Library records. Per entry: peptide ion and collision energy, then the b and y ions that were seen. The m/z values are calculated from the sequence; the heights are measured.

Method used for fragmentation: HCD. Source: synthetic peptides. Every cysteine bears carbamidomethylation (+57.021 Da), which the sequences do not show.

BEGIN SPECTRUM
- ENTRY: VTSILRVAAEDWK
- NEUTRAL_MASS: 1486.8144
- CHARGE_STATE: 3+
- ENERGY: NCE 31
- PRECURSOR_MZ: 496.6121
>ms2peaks
  147.11; 15 "y1"
  201.12; 22 "b2"
  333.19; 60 "y2"
  335.72; 1 "b6(2+)"
  448.22; 5 "y3"
  487.76; 2 "y8(2+)"
  544.30; 9 "y9(2+)"
  577.26; 2 "y4"
  600.84; 10 "y10(2+)"
  644.36; 100 "y11(2+)"
  648.30; 3 "y5"
  670.42; 1 "b6"
  694.88; 75 "y12(2+)"
  719.34; 2 "y6"
  818.40; 1 "y7"
  974.51; 1 "y8"
  1087.59; 1 "y9"
END SPECTRUM

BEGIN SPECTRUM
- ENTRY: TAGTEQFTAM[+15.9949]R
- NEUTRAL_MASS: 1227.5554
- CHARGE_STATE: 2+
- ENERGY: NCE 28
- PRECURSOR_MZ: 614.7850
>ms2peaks
  173.09; 90 "b2"
  175.12; 31 "y1"
  230.11; 35 "b3"
  322.15; 18 "y2"
  331.16; 21 "b4"
  385.19; 7 "y6(2+)"
  393.19; 33 "y3"
  449.71; 9 "y7(2+)"
  460.20; 16 "b5"
  494.24; 76 "y4"
  500.23; 8 "y8(2+)"
  528.74; 40 "y9(2+)"
  564.26; 22 "y10(2+)"
  588.26; 21 "b6"
  641.31; 100 "y5"
  735.33; 10 "b7"
  769.37; 96 "y6"
  898.41; 66 "y7"
  999.46; 16 "y8"
  1056.48; 84 "y9"
END SPECTRUM

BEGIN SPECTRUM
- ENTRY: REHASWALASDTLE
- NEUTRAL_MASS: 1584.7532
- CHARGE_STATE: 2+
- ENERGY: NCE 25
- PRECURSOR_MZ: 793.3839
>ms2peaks
  148.06; 21 "y1"
  261.14; 36 "y2"
  362.19; 10 "y3"
  419.70; 6 "b7(2+)"
  423.21; 8 "b3"
  476.24; 17 "b8(2+)"
  477.22; 6 "y4"
  494.25; 9 "b4"
  511.76; 26 "b9(2+)"
  555.28; 8 "b10(2+)"
  564.25; 9 "y5"
  581.28; 9 "b5"
  612.79; 47 "b11(2+)"
  635.29; 10 "y6"
  663.32; 100 "b12(2+)"
  719.86; 41 "b13(2+)"
  748.37; 8 "y7"
  767.36; 18 "b6"
  838.40; 28 "b7"
  951.48; 44 "b8"
  1022.52; 34 "b9"
  1092.52; 5 "y10"
  1109.55; 12 "b10"
  1224.58; 19 "b11"
  1325.62; 13 "b12"
END SPECTRUM

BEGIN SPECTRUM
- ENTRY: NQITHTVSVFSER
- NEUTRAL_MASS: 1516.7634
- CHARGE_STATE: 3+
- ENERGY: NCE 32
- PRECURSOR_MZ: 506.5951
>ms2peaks
  175.12; 14 "y1"
  196.10; 1 "y3(2+)"
  243.11; 25 "b2"
  269.63; 13 "y4(2+)"
  297.65; 2 "b5(2+)"
  304.16; 4 "y2"
  319.17; 3 "y5(2+)"
  348.18; 4 "b6(2+)"
  356.19; 4 "b3"
  362.68; 1 "y6(2+)"
  391.19; 44 "y3"
  397.71; 1 "b7(2+)"
  412.22; 1 "y7(2+)"
  441.23; 1 "b8(2+)"
  457.24; 2 "b4"
  531.27; 25 "y9(2+)"
  538.26; 100 "y4"
  581.80; 17 "y10(2+)"
  594.30; 2 "b5"
  607.81; 1 "b11(2+)"
  637.33; 24 "y5"
  638.34; 23 "y11(2+)"
  695.35; 5 "b6"
  702.37; 2 "y12(2+)"
  724.36; 79 "y6"
  794.42; 2 "b7"
  823.43; 25 "y7"
  881.45; 3 "b8"
  924.48; 28 "y8"
  980.52; 1 "b9"
  1061.54; 4 "y9"
  1162.59; 1 "y10"
END SPECTRUM

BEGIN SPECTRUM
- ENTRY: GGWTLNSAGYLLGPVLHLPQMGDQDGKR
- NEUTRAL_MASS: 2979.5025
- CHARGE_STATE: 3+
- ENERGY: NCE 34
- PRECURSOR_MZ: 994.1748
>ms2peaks
  159.09; 69 "immonium W"
  175.12; 29 "y1"
  301.13; 21 "b3"
  303.21; 3 "y2"
  360.24; 54 "y3"
  402.18; 23 "b4"
  475.26; 3 "y4"
  515.26; 5 "b5"
  566.26; 9 "y10(2+)"
  603.32; 32 "y5"
  622.81; 2 "y11(2+)"
  691.34; 7 "y12(2+)"
  747.88; 3 "y13(2+)"
  775.37; 9 "y7"
  845.94; 13 "y15(2+)"
  874.45; 24 "y16(2+)"
  906.41; 7 "y8"
  925.50; 4 "b18(2+)"
  930.99; 15 "y17(2+)"
  987.53; 8 "y18(2+)"
  1069.06; 4 "y19(2+)"
  1097.58; 17 "y20(2+)"
  1131.52; 100 "y10"
  1133.09; 9 "y21(2+)"
  1233.63; 8 "b12"
  1233.63; 8 "y23(2+)"
  1244.61; 25 "y11"
  1290.17; 7 "y24(2+)"
  1381.66; 25 "y12"
  1494.75; 9 "y13"
  1690.87; 5 "y15"
  1747.89; 9 "y16"
  1860.97; 3 "y17"
END SPECTRUM

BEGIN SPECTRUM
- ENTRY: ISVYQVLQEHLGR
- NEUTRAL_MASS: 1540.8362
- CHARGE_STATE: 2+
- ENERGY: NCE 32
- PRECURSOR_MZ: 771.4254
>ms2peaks
  175.12; 9 "y1"
  201.12; 24 "b2"
  232.14; 28 "y2"
  300.19; 14 "b3"
  345.22; 17 "y3"
  370.20; 1 "y6(2+)"
  426.74; 3 "y7(2+)"
  463.26; 6 "b4"
  476.27; 5 "y8(2+)"
  482.28; 34 "y4"
  540.30; 7 "y9(2+)"
  591.31; 6 "b5"
  611.33; 30 "y5"
  621.83; 27 "y10(2+)"
  690.38; 6 "b6"
  714.88; 12 "y12(2+)"
  739.38; 51 "y6"
  803.47; 1 "b7"
  852.47; 100 "y7"
  951.54; 71 "y8"
  1060.57; 1 "b9"
  1079.60; 50 "y9"
  1197.63; 3 "b10"
  1242.66; 45 "y10"
  1310.71; 2 "b11"
  1341.73; 7 "y11"
  1367.73; 1 "b12"
  1428.76; 4 "y12"
END SPECTRUM

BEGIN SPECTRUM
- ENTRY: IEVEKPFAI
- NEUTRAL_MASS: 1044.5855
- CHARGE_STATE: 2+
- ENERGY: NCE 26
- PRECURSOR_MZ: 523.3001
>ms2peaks
  132.10; 10 "y1"
  203.14; 6 "y2"
  243.13; 77 "b2"
  342.20; 5 "b3"
  402.24; 6 "y7(2+)"
  447.26; 22 "y4"
  457.75; 2 "b8(2+)"
  466.76; 2 "y8(2+)"
  471.24; 2 "b4"
  575.36; 11 "y5"
  704.40; 24 "y6"
  803.47; 100 "y7"
  843.46; 5 "b7"
  914.50; 15 "b8"
  932.51; 30 "y8"
END SPECTRUM